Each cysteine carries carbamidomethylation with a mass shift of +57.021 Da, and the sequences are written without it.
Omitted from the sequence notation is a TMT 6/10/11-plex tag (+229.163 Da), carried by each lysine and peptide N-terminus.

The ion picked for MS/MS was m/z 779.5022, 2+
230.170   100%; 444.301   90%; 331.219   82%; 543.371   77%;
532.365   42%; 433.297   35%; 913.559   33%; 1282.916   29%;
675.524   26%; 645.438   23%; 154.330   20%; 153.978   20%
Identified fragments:
  230.17 tag ion
  331.22 b1
  433.30 y2
  444.30 b2
  532.37 y3
  543.37 b3
  913.56 b6
Putative peptide: TIVLQEIVGK [confident]
Mods: only the fixed ones; Calculated monoisotopic mass: 1556.9907 Da; Species: Homo sapiens; Neutral mass: 1556.990 Da; Residues the ladder does not order: L4-E6, G9-K10

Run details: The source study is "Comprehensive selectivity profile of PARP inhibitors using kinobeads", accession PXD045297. Organism of origin: Homo sapiens. Kinobeads competition pull-down with PARP inhibitors (olaparib, talazoparib, niraparib) in a lysate mix of human cell lines and placenta, in a 9-point dose-response with TMT quantification. The aim is to find kinase off-targets of each inhibitor. The sample: material: lysate mix of HEK293, K-562, HepG2 cells and placenta; method: kinobeads pull-down, TMT labelled. Digestion enzyme: trypsin.